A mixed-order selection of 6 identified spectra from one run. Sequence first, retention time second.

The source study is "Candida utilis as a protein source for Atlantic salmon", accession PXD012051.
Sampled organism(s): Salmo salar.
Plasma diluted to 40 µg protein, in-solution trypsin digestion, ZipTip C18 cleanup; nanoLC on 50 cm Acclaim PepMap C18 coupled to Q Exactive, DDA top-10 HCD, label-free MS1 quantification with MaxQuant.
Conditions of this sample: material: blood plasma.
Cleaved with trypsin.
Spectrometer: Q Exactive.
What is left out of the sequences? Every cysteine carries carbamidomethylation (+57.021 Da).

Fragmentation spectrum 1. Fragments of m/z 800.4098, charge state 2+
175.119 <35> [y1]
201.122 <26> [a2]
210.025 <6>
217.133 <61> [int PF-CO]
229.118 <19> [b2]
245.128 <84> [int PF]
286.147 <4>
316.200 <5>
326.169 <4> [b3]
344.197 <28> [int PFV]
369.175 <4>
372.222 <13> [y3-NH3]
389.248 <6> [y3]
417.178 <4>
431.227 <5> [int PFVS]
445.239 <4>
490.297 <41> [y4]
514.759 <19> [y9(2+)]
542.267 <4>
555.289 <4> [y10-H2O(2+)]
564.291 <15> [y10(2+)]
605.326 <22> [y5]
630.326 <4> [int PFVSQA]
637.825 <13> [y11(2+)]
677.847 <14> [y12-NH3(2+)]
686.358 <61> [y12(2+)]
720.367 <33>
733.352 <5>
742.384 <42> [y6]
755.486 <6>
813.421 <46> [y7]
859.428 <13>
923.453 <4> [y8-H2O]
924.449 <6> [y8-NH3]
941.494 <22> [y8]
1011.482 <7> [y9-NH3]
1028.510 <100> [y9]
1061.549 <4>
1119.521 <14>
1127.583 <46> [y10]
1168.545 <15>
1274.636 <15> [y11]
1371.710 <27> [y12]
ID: VEPFVSQAHDTTIR
Match probability: 99%
RT (min): 47.9

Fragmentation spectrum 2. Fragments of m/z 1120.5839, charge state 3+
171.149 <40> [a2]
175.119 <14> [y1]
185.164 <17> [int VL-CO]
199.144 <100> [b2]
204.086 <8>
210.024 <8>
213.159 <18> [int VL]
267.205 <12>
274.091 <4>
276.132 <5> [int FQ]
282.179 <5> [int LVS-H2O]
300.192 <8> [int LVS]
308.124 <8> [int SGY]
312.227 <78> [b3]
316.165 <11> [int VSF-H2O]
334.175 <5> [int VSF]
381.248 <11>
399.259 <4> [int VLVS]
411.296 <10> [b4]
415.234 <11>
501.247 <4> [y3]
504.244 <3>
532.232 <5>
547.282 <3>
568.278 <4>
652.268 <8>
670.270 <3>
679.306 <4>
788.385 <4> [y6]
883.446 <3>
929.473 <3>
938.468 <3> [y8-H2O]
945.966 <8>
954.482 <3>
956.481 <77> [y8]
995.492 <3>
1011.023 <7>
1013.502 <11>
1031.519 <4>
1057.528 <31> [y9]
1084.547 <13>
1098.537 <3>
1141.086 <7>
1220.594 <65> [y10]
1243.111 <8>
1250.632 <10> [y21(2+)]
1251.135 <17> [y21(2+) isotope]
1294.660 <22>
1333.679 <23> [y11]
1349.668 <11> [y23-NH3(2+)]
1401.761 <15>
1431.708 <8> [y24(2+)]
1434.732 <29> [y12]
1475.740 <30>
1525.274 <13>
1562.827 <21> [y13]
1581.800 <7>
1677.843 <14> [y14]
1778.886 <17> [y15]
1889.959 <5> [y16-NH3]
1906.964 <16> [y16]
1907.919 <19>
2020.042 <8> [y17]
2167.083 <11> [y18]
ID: VVLVSFQSGYIFIQTDKTIYTPASTVYYR
Match probability: 90%
RT (min): 123.7

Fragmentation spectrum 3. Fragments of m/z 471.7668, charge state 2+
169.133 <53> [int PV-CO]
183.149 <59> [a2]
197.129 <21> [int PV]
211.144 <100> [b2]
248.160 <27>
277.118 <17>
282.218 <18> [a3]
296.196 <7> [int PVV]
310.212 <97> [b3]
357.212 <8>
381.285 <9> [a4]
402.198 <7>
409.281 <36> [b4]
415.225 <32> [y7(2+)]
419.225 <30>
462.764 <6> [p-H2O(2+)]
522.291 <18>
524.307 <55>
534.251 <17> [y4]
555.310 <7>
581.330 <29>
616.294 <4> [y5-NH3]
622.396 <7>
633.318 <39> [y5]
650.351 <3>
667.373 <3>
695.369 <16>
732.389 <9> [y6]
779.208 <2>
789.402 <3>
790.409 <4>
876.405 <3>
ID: LPVVEETR
Match probability: 99%
RT (min): 40.0

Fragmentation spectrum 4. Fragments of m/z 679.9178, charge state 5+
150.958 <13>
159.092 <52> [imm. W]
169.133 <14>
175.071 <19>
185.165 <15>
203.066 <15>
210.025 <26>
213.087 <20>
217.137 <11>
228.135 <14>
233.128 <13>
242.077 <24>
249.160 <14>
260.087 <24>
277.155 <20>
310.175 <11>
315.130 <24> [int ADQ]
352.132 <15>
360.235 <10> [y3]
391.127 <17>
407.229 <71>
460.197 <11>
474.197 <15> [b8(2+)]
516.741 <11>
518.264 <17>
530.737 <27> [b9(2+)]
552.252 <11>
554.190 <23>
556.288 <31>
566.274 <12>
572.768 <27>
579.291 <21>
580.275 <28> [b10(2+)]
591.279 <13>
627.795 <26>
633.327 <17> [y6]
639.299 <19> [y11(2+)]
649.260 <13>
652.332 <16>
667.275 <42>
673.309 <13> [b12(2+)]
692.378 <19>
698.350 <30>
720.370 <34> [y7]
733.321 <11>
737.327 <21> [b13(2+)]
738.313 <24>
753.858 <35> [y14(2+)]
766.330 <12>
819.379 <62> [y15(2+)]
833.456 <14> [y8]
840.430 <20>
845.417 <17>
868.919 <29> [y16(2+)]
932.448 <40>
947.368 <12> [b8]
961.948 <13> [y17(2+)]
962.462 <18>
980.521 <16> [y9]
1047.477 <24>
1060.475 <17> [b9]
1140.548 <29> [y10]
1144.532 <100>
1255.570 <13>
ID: MKHECGGFLVADQWVMSAAHCFLSGSEGRK
Match probability: 99%
RT (min): 108.3

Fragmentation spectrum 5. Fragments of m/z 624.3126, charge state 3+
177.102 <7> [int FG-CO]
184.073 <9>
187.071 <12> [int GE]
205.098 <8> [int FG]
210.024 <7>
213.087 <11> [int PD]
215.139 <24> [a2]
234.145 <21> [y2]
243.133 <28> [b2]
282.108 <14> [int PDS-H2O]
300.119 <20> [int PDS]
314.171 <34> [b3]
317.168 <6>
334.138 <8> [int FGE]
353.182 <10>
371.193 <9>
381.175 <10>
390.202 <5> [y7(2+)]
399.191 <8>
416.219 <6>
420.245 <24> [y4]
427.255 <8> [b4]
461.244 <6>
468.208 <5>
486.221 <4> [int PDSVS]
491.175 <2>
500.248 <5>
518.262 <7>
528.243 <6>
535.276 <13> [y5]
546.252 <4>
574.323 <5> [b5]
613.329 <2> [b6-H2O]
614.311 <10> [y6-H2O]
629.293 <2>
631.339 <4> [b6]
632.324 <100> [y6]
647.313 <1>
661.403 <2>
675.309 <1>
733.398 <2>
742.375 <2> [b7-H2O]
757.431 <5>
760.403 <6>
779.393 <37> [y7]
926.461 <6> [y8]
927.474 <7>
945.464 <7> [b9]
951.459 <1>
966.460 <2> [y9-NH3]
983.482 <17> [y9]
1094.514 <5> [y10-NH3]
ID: LEALFGEQGFFPDSVSK
Match probability: 99%
RT (min): 113.8

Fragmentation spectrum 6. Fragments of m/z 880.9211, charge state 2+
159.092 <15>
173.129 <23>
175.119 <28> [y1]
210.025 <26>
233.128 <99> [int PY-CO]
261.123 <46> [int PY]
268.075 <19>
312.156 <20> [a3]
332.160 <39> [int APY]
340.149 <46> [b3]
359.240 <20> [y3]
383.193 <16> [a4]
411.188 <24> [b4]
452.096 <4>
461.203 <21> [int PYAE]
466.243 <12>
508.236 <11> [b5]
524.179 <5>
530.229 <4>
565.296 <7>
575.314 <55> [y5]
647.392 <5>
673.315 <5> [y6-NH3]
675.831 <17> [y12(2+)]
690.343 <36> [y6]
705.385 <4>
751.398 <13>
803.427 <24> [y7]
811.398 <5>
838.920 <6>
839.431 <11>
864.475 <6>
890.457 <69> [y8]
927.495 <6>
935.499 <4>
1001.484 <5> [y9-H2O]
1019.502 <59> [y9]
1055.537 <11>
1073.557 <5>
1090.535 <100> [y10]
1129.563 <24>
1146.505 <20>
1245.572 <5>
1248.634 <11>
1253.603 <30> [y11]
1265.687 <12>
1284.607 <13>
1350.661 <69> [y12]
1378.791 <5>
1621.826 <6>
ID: [Gln->pyro-Glu]-QDLAPYAESLDSEALR
Match probability: 99%
RT (min): 116.5